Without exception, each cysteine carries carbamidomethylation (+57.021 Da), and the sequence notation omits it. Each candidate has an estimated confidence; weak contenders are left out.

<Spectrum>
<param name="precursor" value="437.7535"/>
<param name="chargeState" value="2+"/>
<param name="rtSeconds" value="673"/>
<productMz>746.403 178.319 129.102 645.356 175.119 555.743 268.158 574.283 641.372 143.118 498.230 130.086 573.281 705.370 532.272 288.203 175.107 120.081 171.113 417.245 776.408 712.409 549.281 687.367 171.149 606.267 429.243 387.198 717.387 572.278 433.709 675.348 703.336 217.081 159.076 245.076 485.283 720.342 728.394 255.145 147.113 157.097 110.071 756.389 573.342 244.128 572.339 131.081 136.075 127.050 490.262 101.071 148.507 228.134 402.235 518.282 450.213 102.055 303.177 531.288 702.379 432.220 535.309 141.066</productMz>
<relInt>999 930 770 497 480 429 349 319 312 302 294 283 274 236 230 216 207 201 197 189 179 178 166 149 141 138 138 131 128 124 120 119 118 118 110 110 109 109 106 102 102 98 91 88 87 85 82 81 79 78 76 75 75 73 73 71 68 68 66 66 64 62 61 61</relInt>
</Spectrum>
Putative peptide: KTIDELR, probability 0.98
Modifications: none
Chemical formula: C37H67N11O13
Calculated monoisotopic mass: 873.4920 Da
Mass error: +0.5 ppm
Explained intensity: 24%
Bond coverage: 6 of 6
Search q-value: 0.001
Precursor neutral mass: 873.492 Da
Matched peaks: 175.119 -> y_1; 288.203 -> y_2; 417.245 -> y_3; 532.272 -> y_4; 645.356 -> y_5; 746.403 -> y_6; 728.394 -> y_6-H2O; 429.243 -> precursor-NH3²⁺; 102.055 -> E immonium
Likely co-fragmented peptide: VAGVVM(ox)QR/2 at m/z 438.24, with 171.113 -> b_2; 228.134 -> b_3; 303.177 -> y_2; 450.213 -> y_3; 549.281 -> y_4; 705.370 -> y_6; 776.408 -> y_7

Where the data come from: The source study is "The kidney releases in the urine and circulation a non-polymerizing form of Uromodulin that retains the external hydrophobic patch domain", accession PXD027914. Digestion was done with trypsin. The fragments were produced by HCD.